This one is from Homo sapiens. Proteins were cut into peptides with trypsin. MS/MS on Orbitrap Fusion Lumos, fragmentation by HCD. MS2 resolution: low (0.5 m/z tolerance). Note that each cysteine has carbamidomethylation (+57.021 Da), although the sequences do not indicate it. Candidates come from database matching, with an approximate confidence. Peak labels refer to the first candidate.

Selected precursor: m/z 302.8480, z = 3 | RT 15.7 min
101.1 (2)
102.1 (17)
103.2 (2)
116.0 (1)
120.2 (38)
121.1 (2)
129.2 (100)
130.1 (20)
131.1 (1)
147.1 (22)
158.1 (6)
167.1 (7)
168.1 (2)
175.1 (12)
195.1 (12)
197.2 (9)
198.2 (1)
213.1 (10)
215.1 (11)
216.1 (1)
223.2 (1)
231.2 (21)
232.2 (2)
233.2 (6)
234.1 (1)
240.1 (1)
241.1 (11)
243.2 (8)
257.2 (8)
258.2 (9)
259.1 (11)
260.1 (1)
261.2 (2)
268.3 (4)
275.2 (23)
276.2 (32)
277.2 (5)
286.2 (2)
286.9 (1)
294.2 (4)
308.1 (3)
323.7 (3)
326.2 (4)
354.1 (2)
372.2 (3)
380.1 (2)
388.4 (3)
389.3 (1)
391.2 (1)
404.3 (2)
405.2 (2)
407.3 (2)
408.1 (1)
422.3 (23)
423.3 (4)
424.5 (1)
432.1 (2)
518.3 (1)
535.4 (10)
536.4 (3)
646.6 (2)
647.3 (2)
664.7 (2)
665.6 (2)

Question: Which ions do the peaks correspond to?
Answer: 129.2 = y1-18, 120.2 = Imm-F, 422.3 = y3, 275.2 = y2, 147.1 = y1, 215.1 = a2, 535.4 = y4, 258.2 = y2-17, 243.2 = b2, 257.2 = y2-18, 423.3 = y3 M+1, 268.3 = y4^2, 372.2 = b3, 323.7 = y5-18^2, 536.4 = y4 M+1, 405.2 = y3-17

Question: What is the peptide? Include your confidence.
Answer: IEEIFKK
ID confidence: 90%
Runners-up: KKMQMLK, 10%

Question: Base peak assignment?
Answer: m/z 129.2 is due to y1-18, that is, the last residue (K), charge 1+ after loss of water.